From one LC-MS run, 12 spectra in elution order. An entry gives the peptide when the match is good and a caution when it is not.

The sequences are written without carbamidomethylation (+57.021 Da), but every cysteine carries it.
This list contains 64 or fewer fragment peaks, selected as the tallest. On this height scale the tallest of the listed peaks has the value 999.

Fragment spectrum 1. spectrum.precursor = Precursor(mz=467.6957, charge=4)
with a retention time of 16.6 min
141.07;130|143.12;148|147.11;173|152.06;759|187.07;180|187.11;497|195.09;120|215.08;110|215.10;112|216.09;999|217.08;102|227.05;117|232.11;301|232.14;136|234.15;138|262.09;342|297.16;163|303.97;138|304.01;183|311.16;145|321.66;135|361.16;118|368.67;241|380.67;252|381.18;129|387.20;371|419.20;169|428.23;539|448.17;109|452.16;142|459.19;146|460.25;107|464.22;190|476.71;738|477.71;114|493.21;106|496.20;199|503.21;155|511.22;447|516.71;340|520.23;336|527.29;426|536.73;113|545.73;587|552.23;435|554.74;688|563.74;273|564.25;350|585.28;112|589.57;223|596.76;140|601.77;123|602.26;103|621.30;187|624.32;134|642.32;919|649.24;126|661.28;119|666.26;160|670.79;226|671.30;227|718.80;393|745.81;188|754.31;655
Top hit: unidentified

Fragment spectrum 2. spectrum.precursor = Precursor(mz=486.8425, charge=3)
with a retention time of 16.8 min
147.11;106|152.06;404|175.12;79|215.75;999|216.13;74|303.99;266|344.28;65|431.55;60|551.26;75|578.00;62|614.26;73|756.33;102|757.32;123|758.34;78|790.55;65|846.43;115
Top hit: unassigned

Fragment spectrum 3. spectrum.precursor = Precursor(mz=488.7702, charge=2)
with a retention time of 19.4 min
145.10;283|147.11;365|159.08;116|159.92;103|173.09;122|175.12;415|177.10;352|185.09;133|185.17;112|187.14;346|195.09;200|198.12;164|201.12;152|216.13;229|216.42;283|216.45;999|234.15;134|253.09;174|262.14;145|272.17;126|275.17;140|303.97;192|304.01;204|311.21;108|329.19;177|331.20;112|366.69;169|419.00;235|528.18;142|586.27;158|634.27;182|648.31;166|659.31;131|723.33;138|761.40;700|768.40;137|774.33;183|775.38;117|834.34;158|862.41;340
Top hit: SKLDAEVSK
Conf.: leaning
Annotated peaks: 147.11 y1, 234.15 y2, 761.40 y7, 216.13 b2, 198.12 b2-H2O, 311.21 b3-H2O

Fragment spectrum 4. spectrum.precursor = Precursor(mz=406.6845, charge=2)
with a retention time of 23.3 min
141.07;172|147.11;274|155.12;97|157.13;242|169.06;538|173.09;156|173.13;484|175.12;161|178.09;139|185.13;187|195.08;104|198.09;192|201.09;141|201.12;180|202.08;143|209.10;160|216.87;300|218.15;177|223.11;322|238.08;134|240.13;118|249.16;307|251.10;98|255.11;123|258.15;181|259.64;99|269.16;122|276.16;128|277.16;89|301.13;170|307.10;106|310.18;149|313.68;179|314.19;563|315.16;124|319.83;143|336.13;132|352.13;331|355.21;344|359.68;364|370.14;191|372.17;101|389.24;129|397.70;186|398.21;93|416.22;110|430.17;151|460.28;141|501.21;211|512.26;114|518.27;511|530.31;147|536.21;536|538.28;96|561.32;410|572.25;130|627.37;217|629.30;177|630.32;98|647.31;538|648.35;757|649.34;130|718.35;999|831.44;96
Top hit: no confident match

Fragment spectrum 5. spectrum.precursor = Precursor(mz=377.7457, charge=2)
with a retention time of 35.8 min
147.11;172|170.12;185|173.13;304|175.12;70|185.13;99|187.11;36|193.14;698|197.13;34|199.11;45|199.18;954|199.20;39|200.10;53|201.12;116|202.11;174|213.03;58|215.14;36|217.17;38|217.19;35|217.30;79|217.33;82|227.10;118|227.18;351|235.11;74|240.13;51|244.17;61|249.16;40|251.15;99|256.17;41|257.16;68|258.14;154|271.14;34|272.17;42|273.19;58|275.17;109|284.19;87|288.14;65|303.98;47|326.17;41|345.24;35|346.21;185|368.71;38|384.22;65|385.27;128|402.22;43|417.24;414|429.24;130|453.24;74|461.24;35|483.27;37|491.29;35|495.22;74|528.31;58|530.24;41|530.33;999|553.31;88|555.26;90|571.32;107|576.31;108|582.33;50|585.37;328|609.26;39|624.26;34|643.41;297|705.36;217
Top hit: no peptide assigned

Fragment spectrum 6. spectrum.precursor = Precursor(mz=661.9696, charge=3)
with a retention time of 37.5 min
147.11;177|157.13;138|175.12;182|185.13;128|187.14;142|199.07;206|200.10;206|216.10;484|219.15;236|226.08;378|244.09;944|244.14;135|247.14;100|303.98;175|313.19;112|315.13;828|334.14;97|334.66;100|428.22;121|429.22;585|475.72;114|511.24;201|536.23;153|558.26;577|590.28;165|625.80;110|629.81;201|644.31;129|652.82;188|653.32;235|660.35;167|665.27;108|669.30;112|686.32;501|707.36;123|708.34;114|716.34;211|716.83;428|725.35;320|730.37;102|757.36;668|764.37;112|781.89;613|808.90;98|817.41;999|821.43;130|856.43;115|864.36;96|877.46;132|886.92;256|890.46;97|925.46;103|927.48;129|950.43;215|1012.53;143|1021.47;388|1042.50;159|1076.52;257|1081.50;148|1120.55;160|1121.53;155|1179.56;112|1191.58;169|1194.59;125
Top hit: no confident match

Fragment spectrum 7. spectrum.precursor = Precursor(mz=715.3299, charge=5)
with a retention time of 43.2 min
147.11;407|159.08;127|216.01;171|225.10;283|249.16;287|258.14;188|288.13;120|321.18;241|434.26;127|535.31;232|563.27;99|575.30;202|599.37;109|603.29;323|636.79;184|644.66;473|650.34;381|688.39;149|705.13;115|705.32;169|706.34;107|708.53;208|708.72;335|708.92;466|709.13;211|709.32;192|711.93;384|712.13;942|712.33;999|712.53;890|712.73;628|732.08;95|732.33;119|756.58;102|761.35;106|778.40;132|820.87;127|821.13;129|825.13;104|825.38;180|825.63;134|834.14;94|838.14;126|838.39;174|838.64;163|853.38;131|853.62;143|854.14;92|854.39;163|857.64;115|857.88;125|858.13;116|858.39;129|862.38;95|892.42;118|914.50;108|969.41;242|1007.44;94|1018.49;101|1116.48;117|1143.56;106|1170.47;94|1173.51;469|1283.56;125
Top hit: none found
Several fragments fit a peptide of similar m/z: SAVGFDYQGETEK/2 at m/z 715.83, with 147.11 y1, 159.08 b2, 258.14 b3, 563.27 y5, 854.39 y7, 969.41 y8, 1116.48 y9, 1173.51 y10

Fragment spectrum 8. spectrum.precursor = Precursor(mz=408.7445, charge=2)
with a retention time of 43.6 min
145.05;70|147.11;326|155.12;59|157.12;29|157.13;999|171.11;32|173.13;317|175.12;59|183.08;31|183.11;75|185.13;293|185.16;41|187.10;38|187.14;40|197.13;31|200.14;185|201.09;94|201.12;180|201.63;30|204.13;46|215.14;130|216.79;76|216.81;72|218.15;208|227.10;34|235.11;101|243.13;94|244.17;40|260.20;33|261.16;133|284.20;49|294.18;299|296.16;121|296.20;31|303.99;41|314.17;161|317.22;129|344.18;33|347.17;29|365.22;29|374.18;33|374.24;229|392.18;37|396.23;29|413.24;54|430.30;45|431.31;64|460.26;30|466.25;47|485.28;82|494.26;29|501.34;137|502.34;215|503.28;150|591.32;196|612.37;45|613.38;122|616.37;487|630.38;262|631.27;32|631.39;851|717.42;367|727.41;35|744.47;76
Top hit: no reliable match

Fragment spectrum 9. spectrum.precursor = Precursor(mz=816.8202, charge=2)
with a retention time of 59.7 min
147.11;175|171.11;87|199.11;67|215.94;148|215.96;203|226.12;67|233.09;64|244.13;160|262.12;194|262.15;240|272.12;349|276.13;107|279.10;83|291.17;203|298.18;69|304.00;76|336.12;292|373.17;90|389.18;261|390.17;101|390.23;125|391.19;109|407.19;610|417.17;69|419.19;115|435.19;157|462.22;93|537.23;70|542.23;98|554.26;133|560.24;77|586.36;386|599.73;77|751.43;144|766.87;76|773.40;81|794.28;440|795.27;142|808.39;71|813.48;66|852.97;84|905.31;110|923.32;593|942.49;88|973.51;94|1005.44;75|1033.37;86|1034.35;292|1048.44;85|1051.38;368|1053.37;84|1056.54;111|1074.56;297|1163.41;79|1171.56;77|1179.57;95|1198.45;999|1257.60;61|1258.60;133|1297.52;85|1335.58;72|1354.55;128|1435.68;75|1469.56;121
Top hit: no confident match

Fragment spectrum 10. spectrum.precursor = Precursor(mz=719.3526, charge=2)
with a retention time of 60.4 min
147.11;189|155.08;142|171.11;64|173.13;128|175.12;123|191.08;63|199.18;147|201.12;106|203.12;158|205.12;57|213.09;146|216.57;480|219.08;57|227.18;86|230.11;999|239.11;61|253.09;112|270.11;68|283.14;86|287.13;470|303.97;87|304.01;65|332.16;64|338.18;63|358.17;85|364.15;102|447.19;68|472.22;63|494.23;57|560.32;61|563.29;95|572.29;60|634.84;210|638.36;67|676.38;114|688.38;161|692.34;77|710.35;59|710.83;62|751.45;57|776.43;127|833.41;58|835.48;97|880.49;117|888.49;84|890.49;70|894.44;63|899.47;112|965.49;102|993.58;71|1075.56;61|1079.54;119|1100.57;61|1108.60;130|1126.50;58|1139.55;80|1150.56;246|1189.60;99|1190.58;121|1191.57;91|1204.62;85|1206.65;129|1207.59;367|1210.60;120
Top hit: no reliable match

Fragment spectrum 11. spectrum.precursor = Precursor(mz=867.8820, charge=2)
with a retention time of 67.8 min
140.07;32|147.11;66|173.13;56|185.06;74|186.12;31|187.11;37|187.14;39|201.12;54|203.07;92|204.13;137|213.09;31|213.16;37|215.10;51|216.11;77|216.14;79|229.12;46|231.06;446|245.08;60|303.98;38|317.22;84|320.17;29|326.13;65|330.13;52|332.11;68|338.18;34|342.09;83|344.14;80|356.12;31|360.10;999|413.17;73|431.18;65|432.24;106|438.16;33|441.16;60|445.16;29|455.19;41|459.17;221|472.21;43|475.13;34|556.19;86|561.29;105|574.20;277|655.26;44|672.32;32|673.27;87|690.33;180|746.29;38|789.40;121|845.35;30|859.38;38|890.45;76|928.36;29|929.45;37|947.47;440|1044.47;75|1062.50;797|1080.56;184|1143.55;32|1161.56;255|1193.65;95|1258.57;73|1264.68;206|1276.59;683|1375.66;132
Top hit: unknown

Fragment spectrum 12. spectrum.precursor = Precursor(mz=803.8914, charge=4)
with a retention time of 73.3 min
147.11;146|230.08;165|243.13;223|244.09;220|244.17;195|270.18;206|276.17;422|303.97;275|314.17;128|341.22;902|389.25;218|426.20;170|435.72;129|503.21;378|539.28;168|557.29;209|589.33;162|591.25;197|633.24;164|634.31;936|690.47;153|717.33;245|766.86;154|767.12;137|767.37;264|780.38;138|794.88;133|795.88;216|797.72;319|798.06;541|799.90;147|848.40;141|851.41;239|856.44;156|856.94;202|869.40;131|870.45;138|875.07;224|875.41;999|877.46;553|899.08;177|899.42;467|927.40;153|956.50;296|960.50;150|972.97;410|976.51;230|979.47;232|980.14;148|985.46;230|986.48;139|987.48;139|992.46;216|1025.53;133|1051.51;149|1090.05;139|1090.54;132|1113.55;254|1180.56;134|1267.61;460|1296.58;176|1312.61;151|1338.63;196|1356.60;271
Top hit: no confident match

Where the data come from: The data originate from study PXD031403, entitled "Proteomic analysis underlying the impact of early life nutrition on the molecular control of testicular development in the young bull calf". The sample comes from Bos taurus. Sample conditions: material: testes parenchyma. Enzyme: trypsin. The spectra come from Q Exactive, and fragmentation was by HCD.